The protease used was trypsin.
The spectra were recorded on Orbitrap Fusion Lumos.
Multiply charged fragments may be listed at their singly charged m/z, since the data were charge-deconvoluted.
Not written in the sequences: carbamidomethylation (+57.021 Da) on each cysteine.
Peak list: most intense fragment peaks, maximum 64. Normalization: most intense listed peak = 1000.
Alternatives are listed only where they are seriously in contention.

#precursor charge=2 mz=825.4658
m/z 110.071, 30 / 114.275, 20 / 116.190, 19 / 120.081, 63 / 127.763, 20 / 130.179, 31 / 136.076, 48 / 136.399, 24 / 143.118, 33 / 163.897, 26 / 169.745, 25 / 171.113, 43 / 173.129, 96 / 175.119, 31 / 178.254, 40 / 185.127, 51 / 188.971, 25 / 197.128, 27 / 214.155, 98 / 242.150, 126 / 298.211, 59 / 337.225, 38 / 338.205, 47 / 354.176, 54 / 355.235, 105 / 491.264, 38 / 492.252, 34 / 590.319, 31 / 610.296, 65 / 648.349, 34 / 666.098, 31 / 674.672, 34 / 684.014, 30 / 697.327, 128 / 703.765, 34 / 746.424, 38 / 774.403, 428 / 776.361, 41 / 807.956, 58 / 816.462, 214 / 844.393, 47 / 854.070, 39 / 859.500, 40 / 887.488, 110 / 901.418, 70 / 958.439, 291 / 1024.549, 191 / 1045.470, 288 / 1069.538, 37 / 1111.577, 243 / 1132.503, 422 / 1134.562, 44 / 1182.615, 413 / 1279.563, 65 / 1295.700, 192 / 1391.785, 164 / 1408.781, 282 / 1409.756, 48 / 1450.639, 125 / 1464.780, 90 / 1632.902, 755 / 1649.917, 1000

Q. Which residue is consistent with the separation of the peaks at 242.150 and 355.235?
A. gap=113.085; residue=leucine or isoleucine (L/I); residue mass=113.084

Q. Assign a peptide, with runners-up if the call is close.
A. QILIASHLPSYELR(+10) 0.99

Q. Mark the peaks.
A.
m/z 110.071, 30 Imm-H / 114.275, 20 ? / 116.190, 19 ? / 120.081, 63 ? / 127.763, 20 ? / 130.179, 31 ? / 136.076, 48 Imm-Y / 136.399, 24 ? / 143.118, 33 ? / 163.897, 26 ? / 169.745, 25 ? / 171.113, 43 ? / 173.129, 96 ? / 175.119, 31 ? / 178.254, 40 ? / 185.127, 51 y1 / 188.971, 25 ? / 197.128, 27 ? / 214.155, 98 a2 / 242.150, 126 b2 / 298.211, 59 y2 / 337.225, 38 b3-H2O / 338.205, 47 b3-NH3 / 354.176, 54 ? / 355.235, 105 b3 / 491.264, 38 ? / 492.252, 34 ? / 590.319, 31 y4 / 610.296, 65 ? / 648.349, 34 y11^2+ / 666.098, 31 ? / 674.672, 34 ? / 684.014, 30 ? / 697.327, 128 ? / 703.765, 34 ? / 746.424, 38 b7-NH3 / 774.403, 428 y6 / 776.361, 41 ? / 807.956, 58 ? / 816.462, 214 parent-H2O^2+ / 844.393, 47 ? / 854.070, 39 ? / 859.500, 40 b8-NH3 / 887.488, 110 y7 / 901.418, 70 ? / 958.439, 291 ? / 1024.549, 191 y8 / 1045.470, 288 ? / 1069.538, 37 ? / 1111.577, 243 y9 / 1132.503, 422 ? / 1134.562, 44 ? / 1182.615, 413 y10 / 1279.563, 65 ? / 1295.700, 192 y11 / 1391.785, 164 ? / 1408.781, 282 y12 / 1409.756, 48 ? / 1450.639, 125 ? / 1464.780, 90 ? / 1632.902, 755 ? / 1649.917, 1000 parent

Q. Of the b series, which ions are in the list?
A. b2 and b3.